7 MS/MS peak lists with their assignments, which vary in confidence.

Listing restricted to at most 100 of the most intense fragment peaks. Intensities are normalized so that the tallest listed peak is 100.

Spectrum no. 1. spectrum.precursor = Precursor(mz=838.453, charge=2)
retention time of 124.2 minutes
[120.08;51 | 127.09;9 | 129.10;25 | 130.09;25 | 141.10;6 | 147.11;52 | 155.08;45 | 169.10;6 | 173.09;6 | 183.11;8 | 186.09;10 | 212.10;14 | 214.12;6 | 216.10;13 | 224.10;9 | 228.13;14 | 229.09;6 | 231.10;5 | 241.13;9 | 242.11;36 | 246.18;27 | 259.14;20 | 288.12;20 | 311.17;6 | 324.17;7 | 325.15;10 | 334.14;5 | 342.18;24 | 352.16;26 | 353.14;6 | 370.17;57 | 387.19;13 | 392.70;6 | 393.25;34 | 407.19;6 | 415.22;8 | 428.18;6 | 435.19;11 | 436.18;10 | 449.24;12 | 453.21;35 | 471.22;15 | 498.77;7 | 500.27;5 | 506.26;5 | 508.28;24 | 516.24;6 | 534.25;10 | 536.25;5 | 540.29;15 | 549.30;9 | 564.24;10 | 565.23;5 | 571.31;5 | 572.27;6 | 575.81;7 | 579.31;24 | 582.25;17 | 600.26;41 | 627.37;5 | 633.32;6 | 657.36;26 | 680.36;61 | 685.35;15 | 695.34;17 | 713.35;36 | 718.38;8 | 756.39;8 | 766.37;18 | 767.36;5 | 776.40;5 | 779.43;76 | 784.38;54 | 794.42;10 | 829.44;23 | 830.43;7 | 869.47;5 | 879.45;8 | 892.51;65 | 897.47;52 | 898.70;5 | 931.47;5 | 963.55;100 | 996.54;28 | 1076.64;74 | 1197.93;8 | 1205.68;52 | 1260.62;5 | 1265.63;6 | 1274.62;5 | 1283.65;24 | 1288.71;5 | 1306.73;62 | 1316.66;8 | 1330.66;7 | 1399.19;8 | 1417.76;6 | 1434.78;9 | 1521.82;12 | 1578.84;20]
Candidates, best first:
* PGSQTELAIVTADFVK (0.99)
Chemical formula: C75H122N18O25 | Backbone bonds with an ion: 15 of 15 | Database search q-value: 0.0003
Annotation:
immonium F 120.08
a2 127.09
y1-H2O 129.10
y1-NH3 130.09
y1 147.11
b2 155.08
internal TA 173.09
a3 214.12
internal SQ 216.10
b3-H2O 224.10
internal TE 231.10
b3 242.11
y2 246.18
internal TAD 288.12
internal ADF 334.14
a4 342.18
b4-H2O 352.16
b4-NH3 353.14
b4 370.17
internal VTAD 387.19
y3 393.25
internal TELA 415.22
internal TADF 435.19
b5-H2O 453.21
b5 471.22
y4 508.28
a6 572.27
y5 579.31
b6-H2O 582.25
b6 600.26
y6 680.36
a7 685.35
b7-H2O 695.34
b7 713.35
a8 756.39
b8-H2O 766.37
b8-NH3 767.36
y7 779.43
b8 784.38
precursor-H2O^2+ 829.44
a9 869.47
b9-H2O 879.45
y8 892.51
b9 897.47
y9 963.55
b10 996.54
y10 1076.64
y11 1205.68
b13-H2O 1265.63
b13 1283.65
y12-H2O 1288.71
y12 1306.73
y13-NH3 1417.76
y13 1434.78
y14 1521.82
y15 1578.84

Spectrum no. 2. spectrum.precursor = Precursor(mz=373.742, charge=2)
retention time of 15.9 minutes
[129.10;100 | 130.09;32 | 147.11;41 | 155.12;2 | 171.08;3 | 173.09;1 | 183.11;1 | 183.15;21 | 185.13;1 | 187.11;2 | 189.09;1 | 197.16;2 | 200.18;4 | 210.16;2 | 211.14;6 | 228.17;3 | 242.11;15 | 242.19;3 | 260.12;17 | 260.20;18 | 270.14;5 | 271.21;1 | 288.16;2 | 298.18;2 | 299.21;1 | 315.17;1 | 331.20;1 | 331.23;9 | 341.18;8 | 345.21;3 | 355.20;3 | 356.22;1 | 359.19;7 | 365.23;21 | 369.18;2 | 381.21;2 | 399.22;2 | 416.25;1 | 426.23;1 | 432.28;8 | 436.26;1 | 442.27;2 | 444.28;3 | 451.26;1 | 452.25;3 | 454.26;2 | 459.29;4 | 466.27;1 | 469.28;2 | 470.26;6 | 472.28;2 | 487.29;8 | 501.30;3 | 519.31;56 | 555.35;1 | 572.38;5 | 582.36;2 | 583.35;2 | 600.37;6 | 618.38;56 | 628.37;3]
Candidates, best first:
* KVSTALK (0.99)
Chemical formula: C33H63N9O10 | Backbone bonds with an ion: 6 of 6 | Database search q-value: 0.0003
Annotation:
y1-H2O 129.10
y1-NH3 130.09
y1 147.11
internal ST-H2O 171.08
internal TA 173.09
internal AL 185.13
internal VS 187.11
internal ST 189.09
a2 200.18
b2-H2O 210.16
b2-NH3 211.14
b2 228.17
internal STA-H2O 242.11
y2-H2O 242.19
internal STA 260.12
y2 260.20
internal VST-H2O 270.14
internal VST 288.16
b3-NH3 298.18
y3 331.23
internal VSTA 359.19
precursor-NH3^2+ 365.23
b4-NH3 399.22
b4 416.25
y4 432.28
a5 459.29
b5-H2O 469.28
b5-NH3 470.26
b5 487.29
y5-H2O 501.30
y5 519.31
a6 572.38
b6-H2O 582.36
b6-NH3 583.35
b6 600.37
y6 618.38

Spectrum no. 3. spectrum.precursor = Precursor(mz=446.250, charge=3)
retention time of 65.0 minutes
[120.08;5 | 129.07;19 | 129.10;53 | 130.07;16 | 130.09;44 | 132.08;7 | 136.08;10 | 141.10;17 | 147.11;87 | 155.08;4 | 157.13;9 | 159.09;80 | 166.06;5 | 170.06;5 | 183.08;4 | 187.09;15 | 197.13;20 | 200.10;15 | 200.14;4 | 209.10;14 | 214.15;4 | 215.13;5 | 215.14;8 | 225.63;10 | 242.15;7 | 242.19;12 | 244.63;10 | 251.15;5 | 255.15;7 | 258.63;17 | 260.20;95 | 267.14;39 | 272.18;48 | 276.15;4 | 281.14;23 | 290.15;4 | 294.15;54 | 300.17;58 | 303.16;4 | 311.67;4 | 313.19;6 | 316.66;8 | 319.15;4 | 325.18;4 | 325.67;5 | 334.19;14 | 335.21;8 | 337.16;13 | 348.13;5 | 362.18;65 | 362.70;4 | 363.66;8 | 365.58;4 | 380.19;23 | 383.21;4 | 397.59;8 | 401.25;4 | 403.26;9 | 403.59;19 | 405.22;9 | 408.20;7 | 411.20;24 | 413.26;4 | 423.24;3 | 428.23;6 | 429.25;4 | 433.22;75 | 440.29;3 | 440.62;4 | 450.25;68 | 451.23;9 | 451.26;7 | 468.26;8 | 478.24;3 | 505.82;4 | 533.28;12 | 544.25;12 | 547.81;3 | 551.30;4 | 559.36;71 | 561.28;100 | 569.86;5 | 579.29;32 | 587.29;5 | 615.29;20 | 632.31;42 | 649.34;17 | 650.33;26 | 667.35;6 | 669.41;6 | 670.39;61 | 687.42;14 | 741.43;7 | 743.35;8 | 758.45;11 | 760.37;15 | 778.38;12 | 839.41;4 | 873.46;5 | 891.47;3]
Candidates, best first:
* EIHAQAQLWLK (0.99)
Chemical formula: C62H97N17O16 | Backbone bonds with an ion: 9 of 10 | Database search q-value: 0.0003
Annotation:
y1-H2O 129.10
y1-NH3 130.09
y1 147.11
immonium W 159.09
internal AQ 200.10
internal HA 209.10
internal QL-CO 214.15
y3-NH3^2+ 215.13
a2 215.14
internal QL 242.15
y2-H2O 242.19
internal IH 251.15
y2 260.20
internal LW-CO 272.18
b5-H2O^2+ 281.14
b5^2+ 290.15
internal LW 300.17
internal AQL 313.19
b6-H2O^2+ 316.66
b6^2+ 325.67
internal HAQ 337.16
b3-H2O 362.18
b3 380.19
internal HAQA 408.20
internal LWL 413.26
a4 423.24
internal QLW 428.23
y3-NH3 429.25
b4-H2O 433.22
internal IHAQ 450.25
b4 451.23
y9^2+ 547.81
a5 551.30
y4 559.36
b5-H2O 561.28
b5 579.29
b6-H2O 632.31
b6 650.33
y5-NH3 670.39
y5 687.42
y6-NH3 741.43
y6 758.45
b7-H2O 760.37
b7 778.38
b8-H2O 873.46
b8 891.47

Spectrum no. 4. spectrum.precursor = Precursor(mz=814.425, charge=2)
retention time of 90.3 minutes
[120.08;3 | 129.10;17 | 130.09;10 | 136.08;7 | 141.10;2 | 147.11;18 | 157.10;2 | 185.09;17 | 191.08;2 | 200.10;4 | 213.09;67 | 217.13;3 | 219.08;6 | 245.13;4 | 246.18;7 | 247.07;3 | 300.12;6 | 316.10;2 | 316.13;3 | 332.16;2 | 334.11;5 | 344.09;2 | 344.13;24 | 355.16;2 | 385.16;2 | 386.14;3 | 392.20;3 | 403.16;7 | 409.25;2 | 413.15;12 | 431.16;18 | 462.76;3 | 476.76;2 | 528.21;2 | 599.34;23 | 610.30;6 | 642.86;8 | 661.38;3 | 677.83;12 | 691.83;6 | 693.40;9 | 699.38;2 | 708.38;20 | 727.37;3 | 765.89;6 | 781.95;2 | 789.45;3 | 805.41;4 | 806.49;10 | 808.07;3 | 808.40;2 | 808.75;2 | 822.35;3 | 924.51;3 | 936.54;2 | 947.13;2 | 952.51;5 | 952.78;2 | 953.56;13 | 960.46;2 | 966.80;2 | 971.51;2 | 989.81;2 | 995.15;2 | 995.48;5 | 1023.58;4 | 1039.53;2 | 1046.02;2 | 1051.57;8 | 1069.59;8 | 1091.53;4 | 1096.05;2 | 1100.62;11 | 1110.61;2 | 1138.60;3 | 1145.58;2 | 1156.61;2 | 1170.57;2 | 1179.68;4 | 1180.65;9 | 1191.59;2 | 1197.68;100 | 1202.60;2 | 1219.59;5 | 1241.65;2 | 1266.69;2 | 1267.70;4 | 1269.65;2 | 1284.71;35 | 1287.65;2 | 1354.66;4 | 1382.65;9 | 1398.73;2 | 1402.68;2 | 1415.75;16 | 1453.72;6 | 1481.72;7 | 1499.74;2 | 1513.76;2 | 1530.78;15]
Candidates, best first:
* PDMSPFFLRQYVK (0.90)
Chemical formula: C77H114N18O19S | Backbone bonds with an ion: 12 of 12 | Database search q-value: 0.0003
Annotation:
immonium F 120.08
y1-H2O 129.10
y1-NH3 130.09
immonium Y 136.08
y1 147.11
a2 185.09
internal MS-CO 191.08
b2 213.09
internal PF-CO 217.13
internal MS 219.08
internal PF 245.13
y2 246.18
internal DM 247.07
internal DMS-H2O 316.10
a3 316.13
internal SPF 332.16
internal DMS 334.11
b3 344.13
internal PFF 392.20
a4 403.16
y3 409.25
b4-H2O 413.15
b4 431.16
b5 528.21
y9^2+ 599.34
b10^2+ 610.30
y10^2+ 642.86
internal PFFLR 661.38
b11^2+ 691.83
y5 693.40
y11-H2O^2+ 699.38
y11^2+ 708.38
y12^2+ 765.89
precursor-H2O^2+ 805.41
y6 806.49
b7 822.35
y7-NH3 936.54
y7 953.56
b9 1091.53
y8 1100.62
y9-NH3 1180.65
a10 1191.59
y9 1197.68
b10 1219.59
y10-H2O 1266.69
y10 1284.71
a11 1354.66
b11 1382.65
y11-NH3 1398.73
y11 1415.75
a12 1453.72
b12 1481.72
y12-NH3 1513.76
y12 1530.78

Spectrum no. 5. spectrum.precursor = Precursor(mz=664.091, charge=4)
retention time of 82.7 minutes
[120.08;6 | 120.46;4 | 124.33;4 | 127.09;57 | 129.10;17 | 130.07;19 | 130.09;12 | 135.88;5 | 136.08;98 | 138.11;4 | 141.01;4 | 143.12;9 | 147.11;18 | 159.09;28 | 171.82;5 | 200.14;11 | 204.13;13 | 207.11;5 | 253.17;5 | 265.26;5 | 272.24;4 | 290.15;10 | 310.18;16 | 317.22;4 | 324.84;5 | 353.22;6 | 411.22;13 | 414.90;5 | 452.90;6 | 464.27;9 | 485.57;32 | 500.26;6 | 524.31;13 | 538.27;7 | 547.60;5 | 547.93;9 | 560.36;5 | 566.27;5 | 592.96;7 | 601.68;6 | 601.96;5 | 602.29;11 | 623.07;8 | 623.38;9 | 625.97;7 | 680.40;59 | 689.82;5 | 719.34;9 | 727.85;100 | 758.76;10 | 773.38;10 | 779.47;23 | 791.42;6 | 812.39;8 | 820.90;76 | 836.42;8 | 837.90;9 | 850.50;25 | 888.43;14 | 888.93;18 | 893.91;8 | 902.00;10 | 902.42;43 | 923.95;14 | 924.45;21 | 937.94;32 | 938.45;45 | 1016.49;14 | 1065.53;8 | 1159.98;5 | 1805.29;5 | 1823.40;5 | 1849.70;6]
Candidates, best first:
* IRH(cam)HNYARSFDWYAVGVLTYK (0.55)
* IRHH(cam)NYARSFDWYAVGVLTYK (0.10)
Annotation for the first candidate:
immonium F 120.08
b2-NH3^2+ 127.09
y1-H2O 129.10
y1-NH3 130.09
immonium Y 136.08
y1 147.11
immonium W 159.09
b2-NH3 253.17
y2 310.18
y3 411.22
b3 464.27
b11^3+ 485.57
y4 524.31
b12^3+ 547.60
b12^3+ isotope 547.93
b13^3+ 601.96
internal RH(cam)HN 602.29
y5 623.38
y6 680.40
b11-NH3^2+ 719.34
b11^2+ 727.85
y7 779.47
b12-NH3^2+ 812.39
b12^2+ 820.90
b20^3+ 836.42
y8 850.50
b13-NH3^2+ 893.91
b13^2+ 902.42
b14^2+ 937.94
b14^2+ isotope 938.45
b17^2+ 1065.53

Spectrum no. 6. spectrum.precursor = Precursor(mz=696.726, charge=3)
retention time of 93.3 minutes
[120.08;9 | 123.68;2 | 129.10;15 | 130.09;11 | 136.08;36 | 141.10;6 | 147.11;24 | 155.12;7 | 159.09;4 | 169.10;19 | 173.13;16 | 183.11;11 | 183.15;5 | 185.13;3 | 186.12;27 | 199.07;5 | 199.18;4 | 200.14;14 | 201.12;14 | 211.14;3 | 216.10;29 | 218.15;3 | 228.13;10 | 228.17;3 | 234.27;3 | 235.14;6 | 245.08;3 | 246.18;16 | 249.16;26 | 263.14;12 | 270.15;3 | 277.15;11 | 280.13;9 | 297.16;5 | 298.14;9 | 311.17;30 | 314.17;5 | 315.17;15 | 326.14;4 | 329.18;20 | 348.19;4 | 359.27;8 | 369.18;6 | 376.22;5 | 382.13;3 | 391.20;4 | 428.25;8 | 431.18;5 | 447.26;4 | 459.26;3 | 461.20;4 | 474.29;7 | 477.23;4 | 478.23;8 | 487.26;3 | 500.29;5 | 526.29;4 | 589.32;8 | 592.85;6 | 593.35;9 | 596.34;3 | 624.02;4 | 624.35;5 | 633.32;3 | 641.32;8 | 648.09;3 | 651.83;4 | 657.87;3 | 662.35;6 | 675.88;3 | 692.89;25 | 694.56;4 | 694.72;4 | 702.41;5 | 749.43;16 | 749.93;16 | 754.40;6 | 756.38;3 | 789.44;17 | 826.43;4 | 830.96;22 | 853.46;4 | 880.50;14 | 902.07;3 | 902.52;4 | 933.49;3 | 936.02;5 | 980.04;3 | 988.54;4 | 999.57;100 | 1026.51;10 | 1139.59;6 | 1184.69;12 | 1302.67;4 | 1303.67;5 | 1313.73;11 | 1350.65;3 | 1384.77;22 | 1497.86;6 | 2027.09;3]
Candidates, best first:
* LSQVYIAEK(cam)PLSIDDIVK (0.90)
Chemical formula: C95H158N22O30 | Backbone bonds with an ion: 16 of 17 | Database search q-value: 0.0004
Annotation:
y1-H2O 129.10
y1-NH3 130.09
immonium Y 136.08
y1 147.11
a2 173.13
b2-H2O 183.11
internal PL-CO 183.15
internal IA 185.13
internal QV-CO 200.14
b2 201.12
internal PL 211.14
internal SQ 216.10
internal QV 228.13
y2-H2O 228.17
internal VY-CO 235.14
y2 246.18
internal YI-CO 249.16
internal VY 263.14
internal YI 277.15
internal EK(cam)-H2O 297.16
b3-H2O 311.17
internal IAE 314.17
internal EK(cam) 315.17
b3 329.18
internal YIA 348.19
y3 359.27
internal VYI 376.22
internal QVY 391.20
b4 428.25
internal SIDD 431.18
internal VYIA 447.26
y4 474.29
internal YIAE 477.23
internal SQVY 478.23
y9^2+ 500.29
internal PLSID 526.29
y5 589.32
y10^2+ 592.85
internal PLSIDD 641.32
y12^2+ 692.89
y6 702.41
y13^2+ 749.43
y13^2+ isotope 749.93
y7 789.44
y14^2+ 830.96
y15^2+ 880.50
y8 902.52
y9 999.57
y10 1184.69
y11 1313.73
y12 1384.77
y13 1497.86

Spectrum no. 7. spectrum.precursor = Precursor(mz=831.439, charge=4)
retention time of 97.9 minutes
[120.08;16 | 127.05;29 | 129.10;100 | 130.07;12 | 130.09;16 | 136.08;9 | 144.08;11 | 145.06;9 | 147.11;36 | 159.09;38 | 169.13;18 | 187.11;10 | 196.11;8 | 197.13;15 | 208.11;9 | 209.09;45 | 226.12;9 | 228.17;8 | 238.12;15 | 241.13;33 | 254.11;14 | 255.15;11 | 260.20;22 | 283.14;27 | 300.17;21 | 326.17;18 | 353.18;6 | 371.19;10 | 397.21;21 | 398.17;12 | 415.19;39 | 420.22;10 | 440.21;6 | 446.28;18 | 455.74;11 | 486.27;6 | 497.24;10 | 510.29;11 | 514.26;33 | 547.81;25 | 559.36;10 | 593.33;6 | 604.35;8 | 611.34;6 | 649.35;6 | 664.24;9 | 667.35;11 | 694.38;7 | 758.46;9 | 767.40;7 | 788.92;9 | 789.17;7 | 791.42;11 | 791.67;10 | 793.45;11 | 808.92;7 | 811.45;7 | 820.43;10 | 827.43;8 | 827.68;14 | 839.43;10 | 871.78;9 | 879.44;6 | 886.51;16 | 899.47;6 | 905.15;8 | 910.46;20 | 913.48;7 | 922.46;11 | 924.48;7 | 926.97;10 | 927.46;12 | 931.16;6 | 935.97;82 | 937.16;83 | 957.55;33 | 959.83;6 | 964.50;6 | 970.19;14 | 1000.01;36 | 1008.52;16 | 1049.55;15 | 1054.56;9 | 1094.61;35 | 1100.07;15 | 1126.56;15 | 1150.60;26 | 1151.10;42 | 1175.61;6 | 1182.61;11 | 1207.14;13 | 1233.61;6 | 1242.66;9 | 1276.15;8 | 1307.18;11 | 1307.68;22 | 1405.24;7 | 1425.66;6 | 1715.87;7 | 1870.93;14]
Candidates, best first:
* (cam)-NKDVPVEALTTVKPYC(cam)NEIHAQAQLWLK (0.35)
* NK(cam)DVPVEALTTVKPYC(cam)NEIHAQAQLWLK (0.30)
Annotation for the first candidate:
y1-H2O 129.10
y1-NH3 130.09
immonium Y 136.08
a1 144.08
y1 147.11
immonium W 159.09
internal VP-CO 169.13
internal VP 197.13
internal VK 228.17
y2 260.20
b2-NH3 283.14
b2 300.17
internal PVE 326.17
internal PVEA 397.21
b3-NH3 398.17
b3 415.19
b7^2+ 420.22
y3 446.28
b8^2+ 455.74
a4 486.27
b4-NH3 497.24
internal PVEAL 510.29
b4 514.26
y9^2+ 547.81
y4 559.36
y10^2+ 604.35
internal PVEALT 611.34
internal PYC(cam)NE 664.24
y6 758.46
y19^3+ 767.40
b7 839.43
y22^3+ 871.78
b23^3+ 879.44
y7 886.51
b8 910.46
y15-H2O^2+ 926.97
y15-NH3^2+ 927.46
y15^2+ 935.97
y24^3+ 937.16
y8 957.55
b25^3+ 959.83
y25^3+ 970.19
y16^2+ 1000.01
y26^3+ 1008.52
y17^2+ 1049.55
y9 1094.61
y18^2+ 1100.07
y19^2+ 1150.60
y19^2+ isotope 1151.10
y20^2+ 1207.14
y21^2+ 1242.66
y22^2+ 1307.18
b12-NH3 1307.68
y24^2+ 1405.24
y15 1870.93

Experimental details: Digestion of the proteins employed trypsin. Instrument used: Orbitrap Exploris 480. Fragmentation used: HCD.